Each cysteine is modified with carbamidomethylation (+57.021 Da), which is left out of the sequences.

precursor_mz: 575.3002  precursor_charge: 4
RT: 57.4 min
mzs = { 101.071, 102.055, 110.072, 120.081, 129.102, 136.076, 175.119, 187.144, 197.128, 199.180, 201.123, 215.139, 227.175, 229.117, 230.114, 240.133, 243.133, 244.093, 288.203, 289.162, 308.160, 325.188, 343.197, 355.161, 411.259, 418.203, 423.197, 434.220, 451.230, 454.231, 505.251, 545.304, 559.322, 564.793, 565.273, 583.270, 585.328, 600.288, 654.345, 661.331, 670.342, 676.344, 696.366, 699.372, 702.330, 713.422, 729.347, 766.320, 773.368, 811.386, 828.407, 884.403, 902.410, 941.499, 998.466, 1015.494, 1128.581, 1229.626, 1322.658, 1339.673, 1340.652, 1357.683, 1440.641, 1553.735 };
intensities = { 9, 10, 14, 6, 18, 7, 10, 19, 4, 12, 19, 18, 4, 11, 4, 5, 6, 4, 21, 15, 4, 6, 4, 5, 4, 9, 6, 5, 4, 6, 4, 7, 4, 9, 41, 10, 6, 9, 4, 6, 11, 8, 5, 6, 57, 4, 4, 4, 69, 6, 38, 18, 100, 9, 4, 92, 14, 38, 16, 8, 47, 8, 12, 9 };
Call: VEKDLNELQTLIEAHFENR
P(correct): 99%
Molecular formula: C100H160N28O34
Theoretical neutral mass: 2297.1652 Da
Precursor mass error: +2.8 ppm
Bonds covered: 15 of 18
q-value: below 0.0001
Protein match: Troponin T, cardiac muscle (Tnnt2, P50752)
Residues: 108-126
Assigned peaks: 101.07 imm Q | 102.06 imm E | 110.07 imm H | 120.08 imm F | 175.12 y1+ | 187.14 int. TL-CO | 197.13 int. TL-H2O | 199.18 int. LI-CO | 201.12 a2+ | 215.14 int. TL | 227.18 int. LI | 229.12 b2+ | 230.11 int. QT | 243.13 int. EL | 244.09 int. NE | 289.16 y2+ | 325.19 int. LQT-H2O | 343.20 int. LQT | 418.20 y3+ | 451.23 int. IEAH | 454.23 b4-H2O+ | 564.79 y9++ | 565.27 y4+ | 585.33 b5+ | 670.34 y11-H2O++ | 699.37 b6+ | 702.33 y5+ | 773.37 y6+ | 811.39 b7-NH3+ | 828.41 b7+ | 884.40 y7-H2O+ | 902.41 y7+ | 941.50 b8+ | 998.47 y8-NH3+ | 1015.49 y8+ | 1128.58 y9+ | 1229.63 y10+ | 1339.67 y11-H2O+ | 1340.65 y11-NH3+ | 1357.68 y11+

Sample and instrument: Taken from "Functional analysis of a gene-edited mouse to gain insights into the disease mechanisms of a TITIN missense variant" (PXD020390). The sample comes from Mus musculus. Sample conditions: material: heart. Enzymatic digestion was performed using trypsin. The data come from Q Exactive.